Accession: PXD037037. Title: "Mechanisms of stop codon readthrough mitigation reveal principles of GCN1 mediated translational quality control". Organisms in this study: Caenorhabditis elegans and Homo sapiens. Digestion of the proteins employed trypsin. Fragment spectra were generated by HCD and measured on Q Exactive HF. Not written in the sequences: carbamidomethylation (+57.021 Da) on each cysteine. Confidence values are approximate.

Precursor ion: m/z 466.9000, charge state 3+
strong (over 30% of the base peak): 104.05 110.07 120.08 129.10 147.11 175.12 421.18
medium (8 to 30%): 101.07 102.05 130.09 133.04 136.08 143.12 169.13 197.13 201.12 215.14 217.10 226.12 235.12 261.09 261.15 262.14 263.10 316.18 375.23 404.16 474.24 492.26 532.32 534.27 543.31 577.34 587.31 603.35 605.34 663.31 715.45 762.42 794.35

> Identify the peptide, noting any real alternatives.
HPVSALMEICNK
Probability correct: 99%
Alternative assignments: -

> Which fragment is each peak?
* 104.05 = imm(M)
* 129.10 = y1-H2O
* 110.07 = imm(H)
* 421.18 = y3
* 147.11 = y1
* 492.26 = b5
* 235.12 = b2
* 605.34 = b6
* 261.15 = y2
* 102.05 = imm(E)
* 197.13 = int PV
* 474.24 = b5-H2O
* 316.18 = b3-H2O
* 534.27 = y4
* 130.09 = y1-NH3
* 663.31 = y5
* 169.13 = int PV-CO
* 133.04 = imm(C(cam))
* 577.34 = a6
* 261.09 = int ME
* 404.16 = y3-NH3
* 794.35 = y6

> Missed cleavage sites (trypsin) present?
Count: 0.

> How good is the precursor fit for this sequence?
Error -1.0 ppm vs. calculated m/z 466.9005.

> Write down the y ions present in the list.
y1, y2, y3, y4, y5 and y6.

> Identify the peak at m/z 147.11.
You are looking at y1 at m/z 147.11, which corresponds to the last residue (K), charge 1+.